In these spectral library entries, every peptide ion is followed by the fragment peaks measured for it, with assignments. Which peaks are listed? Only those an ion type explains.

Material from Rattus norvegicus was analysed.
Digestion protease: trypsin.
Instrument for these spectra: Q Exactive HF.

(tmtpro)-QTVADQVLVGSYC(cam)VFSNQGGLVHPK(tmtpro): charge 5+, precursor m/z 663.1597
110.071|17% (H immonium)
120.081|29% (F immonium)
136.076|15% (Y immonium)
187.071|3% (internal AD)
244.093|4% (internal DQ)
305.215|14% (tag ion)
315.130|3% (internal ADQ)
433.273|7% (b1)
451.320|100% (y1)
516.311|7% (b2-H2O)
534.321|14% (b2)
548.374|34% (y2)
605.395|4% (a3)
615.379|5% (b3-H2O)
633.390|19% (b3)
685.432|9% (y3)
704.426|12% (b4)
801.451|9% (b5-H2O)
819.457|21% (b5)
947.513|19% (b6)
1011.630|5% (y7)
1046.580|12% (b7)
1340.762|8% (y10)
1487.830|8% (y11)
Posterior probability: 99%